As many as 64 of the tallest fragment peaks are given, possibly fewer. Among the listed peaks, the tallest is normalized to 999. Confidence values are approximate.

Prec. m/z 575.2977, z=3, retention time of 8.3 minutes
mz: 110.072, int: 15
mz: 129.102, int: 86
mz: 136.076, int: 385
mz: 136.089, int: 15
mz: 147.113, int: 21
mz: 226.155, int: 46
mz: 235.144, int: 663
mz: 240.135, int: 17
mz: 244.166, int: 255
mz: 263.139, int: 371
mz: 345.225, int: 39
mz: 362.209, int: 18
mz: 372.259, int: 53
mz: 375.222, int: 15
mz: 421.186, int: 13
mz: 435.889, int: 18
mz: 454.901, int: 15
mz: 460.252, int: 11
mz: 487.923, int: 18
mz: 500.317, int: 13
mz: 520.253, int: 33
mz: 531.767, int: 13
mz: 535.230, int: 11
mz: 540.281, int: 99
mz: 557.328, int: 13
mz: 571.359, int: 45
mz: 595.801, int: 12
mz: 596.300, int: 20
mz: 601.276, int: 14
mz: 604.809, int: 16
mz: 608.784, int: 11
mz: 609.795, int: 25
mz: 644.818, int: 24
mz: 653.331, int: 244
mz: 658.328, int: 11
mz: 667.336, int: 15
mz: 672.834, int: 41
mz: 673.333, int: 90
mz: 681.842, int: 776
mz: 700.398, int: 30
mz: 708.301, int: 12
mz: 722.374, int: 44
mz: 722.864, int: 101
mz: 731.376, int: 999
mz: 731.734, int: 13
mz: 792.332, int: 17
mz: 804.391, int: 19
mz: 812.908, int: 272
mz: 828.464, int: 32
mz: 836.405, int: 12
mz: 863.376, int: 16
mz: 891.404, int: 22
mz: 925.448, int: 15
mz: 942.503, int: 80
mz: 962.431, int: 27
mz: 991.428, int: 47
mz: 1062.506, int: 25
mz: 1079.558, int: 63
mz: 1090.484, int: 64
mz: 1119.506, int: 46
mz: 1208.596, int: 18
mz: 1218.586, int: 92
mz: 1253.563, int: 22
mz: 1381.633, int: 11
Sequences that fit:
1. VYVGPEHNQEAQKPK 0.99
PTMs: none | Precursor mass error: +1.4 ppm | Explained intensity: 88% | Bonds covered: 14 of 14 | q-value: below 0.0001 | Protein: Large ribosomal subunit protein uL13 (rplM, F0RC30) | Residues: 129-143 | Species: Cellulophaga lytica | Precursor neutral mass: 1722.871 Da | Order taken from the database: none
Matched peaks: 147.11: y1 +K | 244.17: y2 +P | 372.26: y3 +K | 500.32: y4 +Q | 571.36: y5 +A | 700.40: y6 +E | 828.46: y7 +Q | 942.50: y8 +N | 1079.56: y9 +H | 540.28: y9^2 | 1208.60: y10 +E | 604.81: y10^2 | 653.33: y11^2 +P | 681.84: y12^2 +G | 731.38: y13^2 +V | 487.92: y13^3 | 812.91: y14^2 +Y | 263.14: b2 +VY | 362.21: b3 +V | 129.10: y1-H2O | 226.16: y2-H2O | 531.77: y9-NH3^2 | 595.80: y10-H2O^2 | 596.30: y10-NH3^2 | 644.82: y11-NH3^2 | 672.83: y12-H2O^2 | 673.33: y12-NH3^2 | 722.37: y13-H2O^2 | 722.86: y13-NH3^2 | 804.39: y14-NH3^2 | 235.14: a2 | 421.19: int. GPEH | 110.07: immonium H | 136.08: immonium Y

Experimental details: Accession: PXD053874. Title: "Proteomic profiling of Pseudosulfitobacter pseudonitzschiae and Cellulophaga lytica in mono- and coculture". Species listed for the study: Cellulophaga lytica and Pseudosulfitobacter pseudonitzschiae. Sample details: material: cells from agar colonies; medium: RMAR agar (1.2% agar). Protein cleavage by trypsin. The instrument in this experiment was Orbitrap Exploris 480; ions were fragmented by HCD.